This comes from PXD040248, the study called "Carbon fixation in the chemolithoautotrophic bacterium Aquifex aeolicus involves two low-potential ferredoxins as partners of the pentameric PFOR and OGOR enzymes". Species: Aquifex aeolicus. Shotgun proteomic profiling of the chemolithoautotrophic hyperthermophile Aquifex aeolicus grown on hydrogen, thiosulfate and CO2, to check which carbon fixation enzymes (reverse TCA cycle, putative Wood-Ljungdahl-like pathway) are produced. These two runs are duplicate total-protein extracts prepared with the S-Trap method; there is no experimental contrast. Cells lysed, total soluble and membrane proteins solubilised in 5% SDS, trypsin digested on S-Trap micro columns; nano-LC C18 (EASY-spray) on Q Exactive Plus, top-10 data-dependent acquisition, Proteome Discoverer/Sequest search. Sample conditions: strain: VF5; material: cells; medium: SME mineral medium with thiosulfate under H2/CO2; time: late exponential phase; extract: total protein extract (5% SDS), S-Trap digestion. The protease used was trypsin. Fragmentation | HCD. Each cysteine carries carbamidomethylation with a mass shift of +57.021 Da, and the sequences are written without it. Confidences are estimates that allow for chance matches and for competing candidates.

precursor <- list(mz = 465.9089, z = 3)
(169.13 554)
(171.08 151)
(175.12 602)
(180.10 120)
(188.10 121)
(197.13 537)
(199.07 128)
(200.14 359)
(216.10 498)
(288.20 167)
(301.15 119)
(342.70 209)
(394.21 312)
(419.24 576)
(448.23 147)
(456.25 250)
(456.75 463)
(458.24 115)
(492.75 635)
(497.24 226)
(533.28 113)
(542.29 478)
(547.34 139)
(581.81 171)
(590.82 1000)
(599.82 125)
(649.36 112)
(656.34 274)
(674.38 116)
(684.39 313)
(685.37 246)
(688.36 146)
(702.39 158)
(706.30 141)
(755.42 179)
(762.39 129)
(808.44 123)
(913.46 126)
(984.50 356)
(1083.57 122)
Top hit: TNPVANDHKPFR
Posterior probability: 99%
Mods: none; Elemental formula: C61H94N20O18; Precursor error: -0.4 ppm; Bond coverage: 8 of 11; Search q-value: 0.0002; Taxon: Aquifex aeolicus; Measured neutral mass: 1394.705 Da
Peak annotations: 169.13 PV-CO internal, 175.12 y1, 188.10 a2, 197.13 PV internal, 199.07 b2-NH3, 216.10 b2, 342.70 y5(2+), 394.21 b4-H2O, 419.24 y3, 448.23 y7-H2O(2+), 492.75 y8(2+), 497.24 PVAND internal, 533.28 y9-H2O(2+), 542.29 y9(2+), 547.34 y4, 581.81 y10-H2O(2+), 590.82 y10(2+), 684.39 y5, 913.46 y7, 984.50 y8, 1083.57 y9